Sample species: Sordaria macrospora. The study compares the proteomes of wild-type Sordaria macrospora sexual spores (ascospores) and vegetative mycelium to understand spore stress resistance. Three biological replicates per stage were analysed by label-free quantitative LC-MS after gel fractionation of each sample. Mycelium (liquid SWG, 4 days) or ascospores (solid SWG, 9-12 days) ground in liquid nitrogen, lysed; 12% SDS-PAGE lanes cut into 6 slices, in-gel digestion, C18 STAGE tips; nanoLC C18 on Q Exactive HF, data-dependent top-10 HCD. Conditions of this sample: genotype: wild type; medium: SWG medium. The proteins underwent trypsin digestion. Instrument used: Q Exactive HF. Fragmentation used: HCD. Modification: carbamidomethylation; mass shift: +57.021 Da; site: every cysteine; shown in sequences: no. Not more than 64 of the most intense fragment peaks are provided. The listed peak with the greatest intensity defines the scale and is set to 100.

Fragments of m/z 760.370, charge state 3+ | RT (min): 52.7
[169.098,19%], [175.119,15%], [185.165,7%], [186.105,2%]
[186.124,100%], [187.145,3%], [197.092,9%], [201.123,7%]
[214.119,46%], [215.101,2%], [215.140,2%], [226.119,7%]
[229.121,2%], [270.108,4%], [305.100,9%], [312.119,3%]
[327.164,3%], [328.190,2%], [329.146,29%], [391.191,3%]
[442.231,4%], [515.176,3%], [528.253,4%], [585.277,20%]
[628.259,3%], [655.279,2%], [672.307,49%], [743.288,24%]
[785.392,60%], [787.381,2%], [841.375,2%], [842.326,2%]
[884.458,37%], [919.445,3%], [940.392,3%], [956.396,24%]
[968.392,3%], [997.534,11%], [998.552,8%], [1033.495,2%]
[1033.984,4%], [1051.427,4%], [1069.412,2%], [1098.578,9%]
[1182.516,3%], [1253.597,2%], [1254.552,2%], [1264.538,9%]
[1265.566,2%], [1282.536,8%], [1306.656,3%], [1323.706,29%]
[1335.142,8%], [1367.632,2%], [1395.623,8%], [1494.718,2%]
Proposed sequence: NVDIEFTDPQTLVISGHSER with a sodium ion in place of a proton (+21.982 Da) (unlocalised) (probable, 90%)
Measured neutral mass: 2278.088 Da
Annotated peaks:
* 175.12 = y1
* 186.12 = a2
* 187.15 = int(TL-CO)
* 197.09 = b2-NH3
* 201.12 = int(IS)
* 214.12 = b2
* 215.10 = int(VD)
* 215.14 = int(TL)
* 226.12 = int(PQ)
* 312.12 = b3-NH3
* 327.16 = int(PQT)
* 328.19 = int(VDI)
* 329.15 = b3
* 391.19 = y3
* 442.23 = b4
* 515.18 = int(E(na)FTD)
* 528.25 = y4
* 585.28 = y5
* 655.28 = y6-NH3
* 672.31 = y6
* 785.39 = y7
* 841.38 = b7
* 884.46 = y8
* 919.45 = y16++
* 956.40 = b8
* 997.53 = y9
* 1033.50 = y18++
* 1098.58 = y10
* 1264.54 = b11-H2O
* 1323.71 = y12
* 1395.62 = b12
* 1494.72 = b13